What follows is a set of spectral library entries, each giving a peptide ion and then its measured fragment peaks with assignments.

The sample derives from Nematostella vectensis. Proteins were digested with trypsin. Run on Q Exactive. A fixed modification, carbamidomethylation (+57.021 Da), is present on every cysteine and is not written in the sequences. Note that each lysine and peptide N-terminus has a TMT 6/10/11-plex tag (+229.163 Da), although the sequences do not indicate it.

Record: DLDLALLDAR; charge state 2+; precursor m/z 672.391
- 1186.641 [17]
- 1185.639 [6]
- 1168.623 [3]
- 1127.295 [2]
- 1114.606 [3]
- 1098.622 [17] <b8>
- 1000.534 [3]
- 999.582 [7] <y9>
- 983.596 [5] <b7>
- 899.490 [4]
- 886.496 [3] <y8>
- 870.509 [14] <b6>
- 783.460 [3]
- 771.469 [12] <y7>
- 757.426 [27] <b5>
- 729.429 [3] <a5>
- 686.388 [14] <b4>
- 663.385 [3] <precursor-H2O^2>
- 658.389 [4] <y6>
- 620.399 [8]
- 573.305 [28] <b3>
- 560.218 [2]
- 547.304 [4]
- 542.208 [2]
- 527.198 [3]
- 507.315 [19]
- 458.279 [3] <b2>
- 430.285 [3] <a2>
- 413.240 [3] <int LDLA>
- 412.169 [2]
- 394.159 [3]
- 390.199 [2]
- 379.215 [2]
- 376.274 [16]
- 345.196 [13] <b1>
- 344.143 [8]
- 316.149 [3]
- 312.154 [3]
- 283.128 [3]
- 273.211 [2]
- 248.180 [4]
- 247.196 [2]
- 246.155 [100] <y2>
- 231.060 [8]
- 230.169 [24] <whole tag>
- 229.129 [5] <y2-NH3>
- 229.118 [3] <int LD>
- 197.128 [3]
- 188.159 [3]
- 177.111 [2]
- 176.159 [3]
- 175.118 [25] <y1>
- 158.092 [6] <y1-NH3>
- 155.070 [5]
- 136.075 [8]
- 133.085 [8]
- 120.081 [8]
- 115.086 [4]
- 114.066 [3]
- 112.087 [6] <imm R-NH3>
- 111.044 [3]
- 110.071 [6]
- 102.055 [3]
- 101.071 [2]
Chance of being right: 99%

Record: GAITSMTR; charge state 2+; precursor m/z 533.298
- 1047.578 [13]
- 1021.562 [14]
- 908.461 [100]
- 907.467 [39]
- 891.416 [5]
- 890.445 [13]
- 864.432 [7]
- 863.478 [2]
- 844.512 [2]
- 836.426 [13]
- 790.430 [16] <b6>
- 779.406 [5] <y7>
- 772.417 [5] <b6-H2O>
- 762.436 [7] <a6>
- 723.371 [4]
- 708.366 [6] <y6>
- 707.358 [2]
- 659.390 [42] <b5>
- 641.380 [15] <b5-H2O>
- 631.396 [5] <a5>
- 615.365 [3]
- 595.284 [6] <y5>
- 578.259 [2] <y5-NH3>
- 572.359 [17] <b4>
- 554.349 [7] <b4-H2O>
- 528.333 [2]
- 501.322 [21]
- 494.237 [4] <y4>
- 471.312 [17] <b3>
- 443.317 [6] <a3>
- 438.265 [2]
- 407.206 [2] <y3>
- 390.180 [3] <y3-NH3>
- 376.274 [8]
- 358.228 [15] <b2>
- 343.253 [3]
- 330.233 [6] <a2>
- 321.193 [5]
- 315.258 [3]
- 312.189 [2]
- 287.190 [7] <b1>
- 277.678 [3]
- 276.165 [4] <y2>
- 274.168 [3]
- 265.078 [3]
- 259.197 [3] <a1>
- 259.139 [20] <y2-NH3>
- 248.180 [5]
- 241.129 [3]
- 230.169 [47] <whole tag>
- 201.099 [3]
- 188.159 [10]
- 176.159 [7]
- 175.118 [61] <y1>
- 158.092 [18] <y1-NH3>
- 144.076 [6]
- 136.075 [3]
- 116.070 [8]
- 115.087 [6]
- 113.071 [2]
- 112.087 [9] <imm R-NH3>
- 110.071 [13]
- 104.053 [21] <imm M>
- 100.051 [3]
Chance of being right: 99%

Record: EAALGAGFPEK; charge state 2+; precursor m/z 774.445
- 1529.867 [10]
- 1390.751 [39]
- 1389.753 [19]
- 1372.740 [4]
- 1318.717 [7]
- 1190.617 [2]
- 1189.674 [13] <y10>
- 1172.610 [6] <b10>
- 1144.614 [2] <a10>
- 1118.636 [10] <y9>
- 1047.599 [16] <y8>
- 1032.547 [1]
- 946.515 [34] <b8>
- 934.516 [38] <y7>
- 918.521 [21] <a8>
- 877.494 [12] <y6>
- 806.458 [26] <y5>
- 799.448 [39] <b7>
- 777.388 [3]
- 776.390 [1]
- 751.439 [2]
- 749.437 [13] <y4>
- 742.426 [24] <b6>
- 720.365 [1]
- 714.432 [6] <a6>
- 695.880 [1]
- 671.390 [28] <b5>
- 648.333 [1]
- 614.369 [34] <b4>
- 602.369 [100] <y3>
- 601.367 [2]
- 586.374 [9] <a4>
- 584.359 [2] <y3-H2O>
- 505.317 [4] <y2>
- 501.285 [63] <b3>
- 500.284 [1]
- 473.291 [11] <a3>
- 445.241 [9]
- 444.244 [4]
- 430.248 [40] <b2>
- 429.242 [1]
- 427.216 [1]
- 402.254 [10] <a2>
- 376.274 [46] <y1>
- 359.211 [41] <b1>
- 331.216 [17] <a1>
- 330.269 [2]
- 313.242 [1]
- 305.159 [2]
- 248.180 [3]
- 230.169 [71] <whole tag>
- 229.166 [1]
- 227.102 [2] <int PE>
- 219.146 [2]
- 188.159 [6]
- 176.159 [11]
- 175.155 [1]
- 175.118 [1]
- 159.091 [1]
- 158.135 [3]
- 140.047 [1]
- 120.080 [6] <imm F>
- 110.071 [2]
- 100.103 [2]
Chance of being right: 99%

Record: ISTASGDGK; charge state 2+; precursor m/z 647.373
- 1275.726 [8]
- 1229.738 [1]
- 1136.609 [39]
- 1135.611 [9]
- 1118.594 [5]
- 1117.601 [1]
- 1064.573 [6]
- 951.490 [22] <y8>
- 936.479 [3]
- 933.479 [2] <y8-H2O>
- 923.547 [46]
- 918.466 [2] <b8>
- 864.459 [6] <y7>
- 861.447 [19] <b7>
- 809.505 [8]
- 794.362 [2]
- 763.409 [7] <y6>
- 746.421 [2] <b6>
- 694.442 [40]
- 692.374 [9] <y5>
- 689.400 [5] <b5>
- 676.431 [8]
- 666.447 [17]
- 650.414 [3]
- 632.442 [2]
- 632.366 [1]
- 625.358 [3]
- 622.422 [1]
- 605.344 [6] <y4>
- 602.368 [7] <b4>
- 574.374 [2] <a4>
- 557.384 [33]
- 548.322 [2] <y3>
- 539.373 [9]
- 531.332 [7] <b3>
- 513.358 [3]
- 513.322 [2] <b3-H2O>
- 503.337 [2] <a3>
- 487.306 [1]
- 473.363 [1]
- 456.337 [10]
- 453.764 [14]
- 453.272 [2]
- 433.296 [41] <y2>
- 430.285 [9] <b2>
- 402.289 [1] <a2>
- 376.274 [4] <y1>
- 356.730 [1]
- 343.253 [29] <b1>
- 338.719 [3]
- 333.727 [7]
- 325.712 [2]
- 315.258 [19] <a1>
- 230.169 [51] <whole tag>
- 230.113 [100]
- 213.086 [11]
- 212.102 [1]
- 188.159 [4]
- 176.159 [7]
- 175.155 [1]
- 158.135 [2]
- 133.060 [5]
- 116.070 [3]
- 110.071 [17]
Chance of being right: 99%

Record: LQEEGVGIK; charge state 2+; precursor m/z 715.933
- 1412.847 [5]
- 1273.730 [53]
- 1273.586 [6]
- 1272.730 [25]
- 1268.655 [11]
- 1255.716 [6]
- 1201.688 [7]
- 1088.612 [9] <y8>
- 1071.583 [5] <y8-NH3>
- 1055.587 [11] <b8>
- 960.551 [7] <y7>
- 942.504 [13] <b7>
- 885.484 [11] <b6>
- 857.488 [4] <a6>
- 831.511 [8] <y6>
- 788.472 [7]
- 786.417 [11] <b5>
- 758.395 [13]
- 729.393 [13] <b4>
- 702.467 [19] <y5>
- 701.402 [4] <a4>
- 694.428 [5]
- 688.361 [4]
- 662.400 [4]
- 645.449 [5] <y4>
- 638.351 [6]
- 600.352 [12] <b3>
- 572.359 [5] <a3>
- 546.378 [24] <y3>
- 533.283 [9]
- 513.250 [6]
- 489.357 [7] <y2>
- 471.311 [13] <b2>
- 462.259 [4]
- 448.232 [12]
- 447.311 [4]
- 434.234 [10]
- 376.274 [47] <y1>
- 369.208 [6]
- 351.199 [4]
- 345.196 [4]
- 343.252 [25] <b1>
- 325.115 [4]
- 315.258 [15] <a1>
- 307.104 [7]
- 289.094 [4]
- 284.088 [4]
- 266.078 [5]
- 248.179 [8]
- 230.169 [100] <whole tag>
- 188.159 [9]
- 176.159 [19]
- 175.118 [16]
- 168.065 [9]
- 164.046 [4]
- 158.136 [7]
- 158.092 [5]
- 140.046 [30]
- 138.054 [4]
- 136.075 [18]
- 133.043 [4]
- 120.080 [5]
- 110.071 [46]
- 102.055 [5] <imm E>
Chance of being right: 99%

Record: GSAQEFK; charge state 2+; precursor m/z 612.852
- 1207.687 [7]
- 1068.572 [100]
- 1067.568 [47]
- 1066.564 [4]
- 1050.550 [8]
- 1049.552 [4]
- 1038.542 [3]
- 996.534 [14]
- 995.526 [4]
- 962.470 [2]
- 939.516 [5]
- 911.439 [4]
- 868.445 [7]
- 867.438 [3]
- 852.482 [5]
- 849.424 [5] <b6>
- 828.473 [5]
- 821.428 [3] <a6>
- 780.440 [3] <y4>
- 775.901 [3]
- 702.358 [17] <b5>
- 674.364 [6] <a5>
- 671.344 [3]
- 667.392 [2]
- 652.383 [7] <y3>
- 598.347 [2]
- 589.333 [2]
- 581.340 [3]
- 581.295 [11]
- 573.317 [15] <b4>
- 549.339 [3]
- 545.321 [4] <a4>
- 523.342 [14] <y2>
- 504.332 [2]
- 477.322 [2]
- 473.326 [4]
- 462.285 [3]
- 445.259 [10] <b3>
- 433.295 [3]
- 417.264 [4] <a3>
- 398.258 [4]
- 376.274 [26] <y1>
- 374.222 [9] <b2>
- 370.263 [4]
- 346.227 [6] <a2>
- 331.216 [2]
- 301.206 [2]
- 287.190 [10] <b1>
- 259.196 [4] <a1>
- 248.179 [5]
- 245.180 [6]
- 230.169 [86] <whole tag>
- 188.159 [11]
- 176.159 [12]
- 175.155 [3]
- 175.118 [7]
- 158.135 [5]
- 156.120 [2]
- 140.046 [4]
- 136.075 [4]
- 112.087 [2]
- 110.071 [6]
- 101.071 [2] <imm Q>
- 100.099 [3]
Chance of being right: 99%